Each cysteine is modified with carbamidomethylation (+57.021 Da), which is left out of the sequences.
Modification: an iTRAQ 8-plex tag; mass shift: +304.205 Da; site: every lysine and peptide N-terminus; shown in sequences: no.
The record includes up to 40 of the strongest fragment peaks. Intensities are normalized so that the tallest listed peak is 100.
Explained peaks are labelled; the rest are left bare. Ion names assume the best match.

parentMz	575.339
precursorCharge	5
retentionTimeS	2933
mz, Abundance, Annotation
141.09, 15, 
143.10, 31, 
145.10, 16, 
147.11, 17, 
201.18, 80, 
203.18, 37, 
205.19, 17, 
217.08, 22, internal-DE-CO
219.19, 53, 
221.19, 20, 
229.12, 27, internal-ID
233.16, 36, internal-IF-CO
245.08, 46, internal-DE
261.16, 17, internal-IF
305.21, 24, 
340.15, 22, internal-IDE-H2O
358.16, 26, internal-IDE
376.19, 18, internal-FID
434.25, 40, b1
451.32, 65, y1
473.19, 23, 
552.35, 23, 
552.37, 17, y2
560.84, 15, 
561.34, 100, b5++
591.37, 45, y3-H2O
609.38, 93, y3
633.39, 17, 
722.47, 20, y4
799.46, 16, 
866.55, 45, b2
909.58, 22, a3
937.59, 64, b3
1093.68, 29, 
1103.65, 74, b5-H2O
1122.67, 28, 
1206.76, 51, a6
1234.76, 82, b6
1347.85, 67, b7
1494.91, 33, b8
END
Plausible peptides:
  EKAPSIIFIDELDAIGTK | 99%
Molecular formula: C110[13C]21H218N29[15N]3O38; Bonds covered: 11 of 17; Protein: 26S proteasome regulatory subunit 6A (Psmc3, O88685); Protein positions: 280-297; Taxon: Mus musculus; Precursor neutral mass: 2871.659 Da; Order not shown by the fragments: P4-S5, I9-A14

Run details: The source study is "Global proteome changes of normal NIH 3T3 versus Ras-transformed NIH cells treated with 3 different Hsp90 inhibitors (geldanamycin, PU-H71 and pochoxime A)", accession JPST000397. This one is from Mus musculus. Sample details: material: cultured fibroblast cells; time: 24 h treatment; medium: DMEM with 10% fetal bovine serum; mixed in run: normal NIH-3T3 and Ras-transformed NIH-3T3 cells treated with vehicle (DMSO), geldanamycin, PU-H71 or pochoxime A. The sample was digested using trypsin. Which instrument? TripleTOF 5600.